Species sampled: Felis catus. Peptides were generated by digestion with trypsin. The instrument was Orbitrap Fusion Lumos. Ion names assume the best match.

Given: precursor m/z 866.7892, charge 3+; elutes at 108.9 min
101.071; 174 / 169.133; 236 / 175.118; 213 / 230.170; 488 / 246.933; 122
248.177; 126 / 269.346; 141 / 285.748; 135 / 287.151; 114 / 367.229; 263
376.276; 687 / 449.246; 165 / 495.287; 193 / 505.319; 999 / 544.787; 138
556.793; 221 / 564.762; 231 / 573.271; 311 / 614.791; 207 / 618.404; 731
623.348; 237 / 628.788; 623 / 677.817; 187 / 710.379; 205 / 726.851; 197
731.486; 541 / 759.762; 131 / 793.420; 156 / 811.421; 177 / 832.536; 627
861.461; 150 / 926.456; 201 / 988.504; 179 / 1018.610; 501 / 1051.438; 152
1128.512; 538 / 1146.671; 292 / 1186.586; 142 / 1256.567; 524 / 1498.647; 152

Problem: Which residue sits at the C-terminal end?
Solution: Lysine, symbol K.

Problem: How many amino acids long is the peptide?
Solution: Number of residues: 18.

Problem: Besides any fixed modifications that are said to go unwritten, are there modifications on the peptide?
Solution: The answer is yes: a TMT 6/10/11-plex tag on the N-terminus, deamidation on N6 and a TMT 6/10/11-plex tag on K18.

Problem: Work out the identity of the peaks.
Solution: y2 505.32, y3 618.40, y1 376.28, y5 832.54, b9++ 628.79, y4 731.49, b8 1128.51, b9 1256.57, y6 1018.61, cleaved tag 230.17, y7 1146.67, b1 367.23, b3 623.35, b8++ 564.76, b4 710.38, b6 926.46, b11++ 726.85, b2 495.29, y15++ 988.50, b5 811.42, immonium Q 101.07, b5-H2O 793.42

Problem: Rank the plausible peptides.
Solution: (tmt)-HQQSTN(deam)SDQPVQWTLLEK(tmt)
Chance of being right: 98%

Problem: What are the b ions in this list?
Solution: b1, b2, b3, b4, b5, b6, b8, b9 and b11.

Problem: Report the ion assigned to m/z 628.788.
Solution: m/z 628.788 is labelled b9++, which refers to the first 9 residues (HQQSTNSDQ), charge 2+.

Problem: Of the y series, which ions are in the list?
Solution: y1, y2, y3, y4, y5, y6, y7 and y15.

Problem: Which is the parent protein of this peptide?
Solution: CD99 molecule (Xg blood group) (CD99, A0ABI7VVC1), residues 188 to 205.